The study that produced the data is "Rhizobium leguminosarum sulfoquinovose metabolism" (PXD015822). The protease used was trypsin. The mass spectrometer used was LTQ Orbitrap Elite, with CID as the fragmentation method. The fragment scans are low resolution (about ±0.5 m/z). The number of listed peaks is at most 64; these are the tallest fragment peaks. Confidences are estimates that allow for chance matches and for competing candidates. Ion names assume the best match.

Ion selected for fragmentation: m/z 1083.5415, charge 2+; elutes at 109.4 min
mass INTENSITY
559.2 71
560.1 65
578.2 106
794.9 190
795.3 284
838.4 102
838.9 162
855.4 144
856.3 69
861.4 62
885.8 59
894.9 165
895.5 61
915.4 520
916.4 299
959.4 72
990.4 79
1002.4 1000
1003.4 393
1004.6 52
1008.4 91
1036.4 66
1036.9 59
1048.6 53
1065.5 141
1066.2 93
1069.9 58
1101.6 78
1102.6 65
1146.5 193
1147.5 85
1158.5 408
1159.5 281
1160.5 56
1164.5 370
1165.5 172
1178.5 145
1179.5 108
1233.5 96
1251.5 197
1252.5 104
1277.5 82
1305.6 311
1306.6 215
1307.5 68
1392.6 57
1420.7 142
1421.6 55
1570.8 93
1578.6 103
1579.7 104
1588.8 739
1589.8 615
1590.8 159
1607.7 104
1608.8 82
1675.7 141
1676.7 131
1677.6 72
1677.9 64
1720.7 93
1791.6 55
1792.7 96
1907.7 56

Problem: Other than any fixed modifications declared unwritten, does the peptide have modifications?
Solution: Yes. Modification list: carbamidomethylation on C14.

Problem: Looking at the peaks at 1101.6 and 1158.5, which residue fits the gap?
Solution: The observed gap, 56.9, agrees with the residue mass of glycine (G), 57.0.

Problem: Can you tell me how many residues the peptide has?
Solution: It has 20 residues.

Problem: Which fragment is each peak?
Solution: y5 at 559.2, y8 +PC(cam)V at 915.4, y9 +S at 1002.4, y10 +V at 1101.6, y11 +G at 1158.5, y12 +F at 1305.6, y13 +D at 1420.7, y15 +PA at 1588.8, y15(2+) at 794.9, y16 +S at 1675.7, y16(2+) at 838.9, y17(2+) +L at 894.9, y18(2+) +E at 959.4, b5 at 578.2, b8 +PAD at 861.4, b9 +F at 1008.4, b10 +G at 1065.5, b11 +V at 1164.5, b12 +S at 1251.5, b15 +PC(cam)V at 1607.7, b16 +L at 1720.7, y15-18 at 1570.8, y17-18(2+) at 885.8, b9-18 at 990.4, b11-18 at 1146.5, b12-18 at 1233.5, y8+i at 916.4, y9+i at 1003.4, y10+i at 1102.6, b11-18+i at 1147.5, y11+i at 1159.5, b11+i at 1165.5, b12+i at 1252.5, y12+i at 1306.6, y13+i at 1421.6, y15+i at 1589.8, b15+i at 1608.8, y16+i at 1676.7

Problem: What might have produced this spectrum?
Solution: TFELSPADFGVSPC(cam)VLADIK, probability 0.99

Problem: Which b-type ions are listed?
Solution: b5, b8, b9, b10, b11, b12, b15 and b16.

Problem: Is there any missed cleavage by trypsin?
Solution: None present.